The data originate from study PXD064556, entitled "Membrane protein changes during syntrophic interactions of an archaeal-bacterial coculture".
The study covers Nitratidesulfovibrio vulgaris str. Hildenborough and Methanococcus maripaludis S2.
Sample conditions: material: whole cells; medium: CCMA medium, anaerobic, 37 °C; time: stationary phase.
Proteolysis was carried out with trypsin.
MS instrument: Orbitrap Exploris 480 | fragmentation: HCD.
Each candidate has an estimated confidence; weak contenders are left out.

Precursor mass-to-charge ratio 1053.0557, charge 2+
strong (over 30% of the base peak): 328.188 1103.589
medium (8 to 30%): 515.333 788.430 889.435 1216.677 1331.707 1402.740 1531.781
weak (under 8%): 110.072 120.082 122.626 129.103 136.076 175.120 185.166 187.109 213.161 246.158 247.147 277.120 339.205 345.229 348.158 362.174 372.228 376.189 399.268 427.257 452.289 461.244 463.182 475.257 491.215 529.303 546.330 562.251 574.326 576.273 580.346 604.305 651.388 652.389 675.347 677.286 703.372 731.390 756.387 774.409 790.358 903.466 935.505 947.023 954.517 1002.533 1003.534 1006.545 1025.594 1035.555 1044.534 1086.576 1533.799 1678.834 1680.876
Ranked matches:
- VLDVFEADLPAFGTDAVVAR: 0.99
Modifications: none; Molecular formula: C96H149N23O30; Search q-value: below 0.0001; Protein's organism: Nitratidesulfovibrio vulgaris; Observed mass: 2104.097 Da; Stretches of unproven order: V1-L2, G13-D15, A16-V17
Explained peaks:
ion	m/z
F immonium	120.082
y1	175.120
a2	185.166
b2	213.161
y2	246.158
int(VF)	247.147
int(FE)	277.120
b3	328.188
y3	345.229
int(FEA)	348.158
int(DVF)	362.174
int(VFE)	376.189
b4	427.257
int(FEAD)	463.182
int(LDVF)	475.257
int(DVFE)	491.215
y5	515.333
a5	546.330
b5	574.326
b6	703.372
b7	774.409
y8	788.430
b8	889.435
y9	935.505
y10	1006.545
precursor-17^2	1044.534
y11	1103.589
y12	1216.677
y13	1331.707
y14	1402.740
y15	1531.781